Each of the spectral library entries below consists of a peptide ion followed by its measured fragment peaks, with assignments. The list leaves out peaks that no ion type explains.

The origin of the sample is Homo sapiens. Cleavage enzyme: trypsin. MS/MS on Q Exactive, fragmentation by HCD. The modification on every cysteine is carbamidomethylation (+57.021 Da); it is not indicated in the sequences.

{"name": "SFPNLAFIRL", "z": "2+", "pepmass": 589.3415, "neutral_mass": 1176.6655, "productMz": [86.097,87.056,120.081,184.108,207.113,212.103,228.136,233.165,235.108,261.160,271.176,288.203,325.186,396.221,401.286,472.293,543.290,548.354,619.391,732.476,829.493,846.519,926.551,943.571], "relInt": [85.1,10.8,58.2,14.1,100.0,89.5,4.1,4.2,7.8,3.7,3.1,10.5,21.0,4.6,14.0,4.0,3.5,40.7,58.1,42.7,5.0,44.0,3.0,46.4], "label": ["imm(L/I)","imm(N)","imm(F)","PN-CO internal","a2+","PN internal","NL internal","FI-CO internal","b2+","FI internal","y2-NH3+","y2+","PNL internal","PNLA internal","y3+","y8++","PNLAF internal","y4+","y5+","y6+","y7-NH3+","y7+","y8-NH3+","y8+"]}
Match confidence: 99%